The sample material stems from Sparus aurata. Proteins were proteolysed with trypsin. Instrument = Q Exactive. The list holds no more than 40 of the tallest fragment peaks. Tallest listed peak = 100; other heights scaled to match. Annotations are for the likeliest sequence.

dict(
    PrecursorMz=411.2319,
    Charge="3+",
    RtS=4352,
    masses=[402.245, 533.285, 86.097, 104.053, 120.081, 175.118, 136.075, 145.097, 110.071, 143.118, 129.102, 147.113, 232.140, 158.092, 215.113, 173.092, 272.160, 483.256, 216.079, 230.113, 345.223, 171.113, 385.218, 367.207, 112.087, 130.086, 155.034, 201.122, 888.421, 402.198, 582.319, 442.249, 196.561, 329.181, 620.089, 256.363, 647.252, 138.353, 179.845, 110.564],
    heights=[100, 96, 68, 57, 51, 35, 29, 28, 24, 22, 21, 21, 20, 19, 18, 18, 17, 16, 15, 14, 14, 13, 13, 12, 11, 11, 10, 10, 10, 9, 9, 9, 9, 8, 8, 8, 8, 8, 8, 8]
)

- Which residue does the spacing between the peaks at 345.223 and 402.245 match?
  The residue mass of glycine (G) is 57.021, which matches the gap of 57.022.

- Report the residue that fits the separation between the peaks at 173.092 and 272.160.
  With a residue mass of 99.068, valine (V) matches the gap of 99.068.

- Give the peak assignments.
  86.097: imm L/I | 104.053: imm M | 112.087: imm R-NH3 | 143.118: internal AV-CO | 145.097: a2 | 158.092: y1-NH3 | 171.113: internal AV | 173.092: b2 | 175.118: y1 | 201.122: internal VT | 215.113: y2-NH3 | 230.113: internal TGA | 232.140: y2 | 272.160: b3 | 329.181: internal VTGA | 345.223: y3 | 385.218: y4-NH3 | 402.245: y4 | 533.285: y5 | 582.319: b7-H2O

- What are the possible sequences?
  TAVVTGAVMGIGR (confidence 0.99)

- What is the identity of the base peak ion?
  The peak at m/z 402.245 is assigned to y4, which represents the last 4 residues (GIGR), charge 1+.

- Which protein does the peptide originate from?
  15-hydroxyprostaglandin dehydrogenase [NAD(+)] (zgc:56585, A0A671YDM0), residues 68 to 80.

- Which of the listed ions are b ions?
  b2 and b3.

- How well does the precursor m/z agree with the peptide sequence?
  theoretical_mz=411.2324; error=-1.3 ppm.